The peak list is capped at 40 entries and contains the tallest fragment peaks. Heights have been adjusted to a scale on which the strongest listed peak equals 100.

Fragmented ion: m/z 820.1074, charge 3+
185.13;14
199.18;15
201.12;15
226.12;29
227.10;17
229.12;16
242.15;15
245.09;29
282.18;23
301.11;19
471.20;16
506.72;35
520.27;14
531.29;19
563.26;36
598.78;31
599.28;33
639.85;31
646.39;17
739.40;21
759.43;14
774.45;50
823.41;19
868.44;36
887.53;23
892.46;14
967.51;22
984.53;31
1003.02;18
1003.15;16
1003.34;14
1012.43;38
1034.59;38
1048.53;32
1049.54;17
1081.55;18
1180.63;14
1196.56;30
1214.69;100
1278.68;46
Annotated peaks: 1214.69 -> y_11-64 | 774.45 -> y_7 | 1278.68 -> y_11 | 1034.59 -> y_9 | 868.44 -> b_9 | 639.85 -> y_11^2+ | 887.53 -> y_8 | 282.18 -> b_3 | 967.51 -> b_10 | 739.40 -> b_8 | 1081.55 -> b_11 | 646.39 -> y_6 | 1180.63 -> b_12
Rank 1: PAIVETGAEVNVPM[Oxidation]FIQTGSIIR
Assignment confidence: probable
Alternative assignments: none
Formula: C109H180N28O34S; Share of listed intensity explained: 42%; Bonds covered: 10 of 22; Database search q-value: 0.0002; Protein's organism: Chlorobaculum tepidum; Stretches of unproven order: P1-I3, V4-A8, P13-M14, T18-R23

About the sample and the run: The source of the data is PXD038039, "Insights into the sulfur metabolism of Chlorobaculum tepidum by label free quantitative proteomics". This sample is of Chlorobaculum tepidum TLS origin. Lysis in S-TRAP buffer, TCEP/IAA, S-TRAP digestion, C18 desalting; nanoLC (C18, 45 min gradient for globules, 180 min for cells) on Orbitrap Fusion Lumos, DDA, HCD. Sample conditions: material: whole cell lysate; time: 20 hours post incubation. The digesting enzyme was trypsin. Fragmentation mode: HCD.